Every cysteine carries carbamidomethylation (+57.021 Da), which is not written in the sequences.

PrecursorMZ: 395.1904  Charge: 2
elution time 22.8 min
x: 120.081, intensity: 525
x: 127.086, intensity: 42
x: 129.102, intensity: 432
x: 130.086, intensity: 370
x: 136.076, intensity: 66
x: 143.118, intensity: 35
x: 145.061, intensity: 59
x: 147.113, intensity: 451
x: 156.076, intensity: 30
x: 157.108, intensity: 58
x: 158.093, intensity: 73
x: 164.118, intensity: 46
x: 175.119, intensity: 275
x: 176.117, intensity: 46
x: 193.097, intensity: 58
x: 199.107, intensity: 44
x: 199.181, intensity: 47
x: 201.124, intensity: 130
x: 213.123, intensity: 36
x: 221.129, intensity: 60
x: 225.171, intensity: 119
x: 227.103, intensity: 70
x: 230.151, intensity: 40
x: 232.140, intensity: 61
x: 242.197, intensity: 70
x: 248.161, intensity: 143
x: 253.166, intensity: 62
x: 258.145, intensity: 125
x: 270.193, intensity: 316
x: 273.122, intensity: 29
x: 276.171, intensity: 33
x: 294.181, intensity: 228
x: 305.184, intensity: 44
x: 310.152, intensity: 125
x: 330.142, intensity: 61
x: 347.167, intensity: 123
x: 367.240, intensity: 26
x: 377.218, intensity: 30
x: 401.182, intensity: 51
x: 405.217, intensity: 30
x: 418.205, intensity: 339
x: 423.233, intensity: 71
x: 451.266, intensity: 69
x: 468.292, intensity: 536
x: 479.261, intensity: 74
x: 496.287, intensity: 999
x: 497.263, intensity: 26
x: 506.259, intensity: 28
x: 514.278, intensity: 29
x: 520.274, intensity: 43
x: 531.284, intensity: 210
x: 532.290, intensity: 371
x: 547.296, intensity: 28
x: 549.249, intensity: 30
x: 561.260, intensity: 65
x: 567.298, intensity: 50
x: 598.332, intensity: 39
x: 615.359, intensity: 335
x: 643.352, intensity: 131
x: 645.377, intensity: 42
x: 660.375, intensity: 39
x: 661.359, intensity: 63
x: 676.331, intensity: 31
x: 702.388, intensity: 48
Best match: DLDVDGR, probability 90%
Mods: none
Elemental formula: C31H52N10O14
Calculated monoisotopic mass: 788.3664 Da
Precursor mass error: -0.3 ppm
Share of listed intensity explained: 10%
Backbone bonds with an ion: 4 of 6
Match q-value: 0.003
From protein: Phosphatidylcholine transfer protein (Pctp, Q5SV41)
Residues: 122-128
Protein's organism: Mus musculus
Neutral mass: 788.366 Da
Fragment matches:
175.119	y1
232.140	y2
347.167	y3
561.260	y5
157.108	y1-18
158.093	y1-17
330.142	y3-17
201.124	a2

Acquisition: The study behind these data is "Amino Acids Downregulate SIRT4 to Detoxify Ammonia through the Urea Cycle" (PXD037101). The biological material was derived from Mus musculus. Sample details: material: liver; extract: carbamyl-lysine peptide immunoenrichment. The proteins were cleaved with trypsin. Peptides were fragmented with HCD and the spectra were recorded on Orbitrap Fusion Lumos.